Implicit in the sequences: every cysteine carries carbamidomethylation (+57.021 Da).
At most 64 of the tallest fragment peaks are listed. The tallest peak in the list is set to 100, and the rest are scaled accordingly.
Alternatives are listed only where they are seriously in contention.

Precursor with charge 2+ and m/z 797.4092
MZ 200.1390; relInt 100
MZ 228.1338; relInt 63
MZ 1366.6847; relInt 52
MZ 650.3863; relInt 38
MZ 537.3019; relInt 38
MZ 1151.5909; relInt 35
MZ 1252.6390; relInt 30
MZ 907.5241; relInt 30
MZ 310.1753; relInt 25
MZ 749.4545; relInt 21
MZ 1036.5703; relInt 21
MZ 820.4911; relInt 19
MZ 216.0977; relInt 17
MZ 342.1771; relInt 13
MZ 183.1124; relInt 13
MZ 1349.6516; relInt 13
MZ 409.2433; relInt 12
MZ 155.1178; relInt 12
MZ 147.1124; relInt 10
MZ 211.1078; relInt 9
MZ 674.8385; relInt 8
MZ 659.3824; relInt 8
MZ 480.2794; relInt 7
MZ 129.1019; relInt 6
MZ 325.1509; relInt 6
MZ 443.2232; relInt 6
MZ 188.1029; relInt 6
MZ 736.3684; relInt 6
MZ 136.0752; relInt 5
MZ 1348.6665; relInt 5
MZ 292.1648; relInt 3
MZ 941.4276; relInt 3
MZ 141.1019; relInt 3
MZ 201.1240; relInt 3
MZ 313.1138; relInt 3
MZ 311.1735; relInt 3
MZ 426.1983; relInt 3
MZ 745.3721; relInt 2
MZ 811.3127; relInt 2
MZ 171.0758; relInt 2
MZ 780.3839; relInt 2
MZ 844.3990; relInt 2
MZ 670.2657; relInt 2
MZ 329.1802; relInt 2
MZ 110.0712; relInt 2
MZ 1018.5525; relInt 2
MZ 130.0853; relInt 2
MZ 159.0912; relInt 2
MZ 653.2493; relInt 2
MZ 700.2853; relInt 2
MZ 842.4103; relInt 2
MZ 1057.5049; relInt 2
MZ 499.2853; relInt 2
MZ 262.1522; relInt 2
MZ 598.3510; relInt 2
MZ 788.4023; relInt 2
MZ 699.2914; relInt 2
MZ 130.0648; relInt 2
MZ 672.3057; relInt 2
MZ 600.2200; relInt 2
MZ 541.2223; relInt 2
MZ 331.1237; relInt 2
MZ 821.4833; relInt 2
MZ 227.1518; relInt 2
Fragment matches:
147.1124  y1 +K
310.1753  y2 +Y
409.2433  y3 +V
480.2794  y4 +A
537.3019  y5 +G
650.3863  y6 +L
749.4545  y7 +V
820.4911  y8 +A
907.5241  y9 +S
1036.5703  y10 +E
1151.5909  y11 +D
1252.6390  y12 +T
1366.6847  y13 +N
228.1338  b2 +NL
342.1771  b3 +N
443.2232  b4 +T
1057.5049  b10
129.1019  y1-18
130.0853  y1-17
292.1648  y2-18
1018.5525  y10-18
1348.6665  y13-18
1349.6516  y13-17
674.8385  y13-18^2+
211.1078  b2-17
325.1509  b3-17
426.1983  b4-17
541.2223  b5-17
670.2657  b6-17
200.1390  a2
788.4023  p-18^2+
188.1029  int NT-28
216.0977  int NT
311.1735  int LNT-18
313.1138  int NTD-18
329.1802  int LNT
331.1237  int NTD
136.0752  immonium Y
Best match: NLNTDESAVLGAVYK
Probability: 99%
Calculated mass: 1592.8046 Da
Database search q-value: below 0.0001
Species: Nezara viridula
Stretches of unproven order: N1-L2

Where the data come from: Biological source: Nezara viridula. Conditions of this sample: material: salivary glands; sex and stage: mature female; extract: soluble protein extract, trypsin digest. The protease used was trypsin. Measured on Q Exactive Plus.